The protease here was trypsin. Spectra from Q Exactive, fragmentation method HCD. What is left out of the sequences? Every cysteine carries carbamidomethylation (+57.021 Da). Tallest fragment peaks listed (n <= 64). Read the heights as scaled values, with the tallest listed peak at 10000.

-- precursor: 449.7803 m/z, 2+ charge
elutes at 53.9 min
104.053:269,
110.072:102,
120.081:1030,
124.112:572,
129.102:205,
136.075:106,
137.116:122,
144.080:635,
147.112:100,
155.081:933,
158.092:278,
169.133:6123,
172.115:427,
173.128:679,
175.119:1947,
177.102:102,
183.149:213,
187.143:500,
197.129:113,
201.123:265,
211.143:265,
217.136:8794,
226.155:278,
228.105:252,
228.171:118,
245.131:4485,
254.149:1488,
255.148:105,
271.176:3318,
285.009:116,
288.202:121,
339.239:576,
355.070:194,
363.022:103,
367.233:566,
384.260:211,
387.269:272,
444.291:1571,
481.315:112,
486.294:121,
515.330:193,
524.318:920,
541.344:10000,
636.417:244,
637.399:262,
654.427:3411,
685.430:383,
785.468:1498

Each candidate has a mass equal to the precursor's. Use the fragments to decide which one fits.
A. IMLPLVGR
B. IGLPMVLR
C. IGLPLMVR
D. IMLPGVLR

D
Per candidate, the matched b and y ions number 7 for A, 4 for B, 2 for C and 9 for D.

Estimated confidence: 99%
What each peak is: 104.053 immonium M | 155.081 int PG | 158.092 y1-NH3 | 175.119 y1 | 183.149 int LP-CO | 211.143 int LP | 217.136 a2 | 245.131 b2 | 254.149 int PGV | 271.176 y5^2 | 288.202 y2 | 367.233 int LPGV | 387.269 y3 | 444.291 y4 | 524.318 y5-NH3 | 541.344 y5 | 637.399 y6-NH3 | 654.427 y6 | 785.468 y7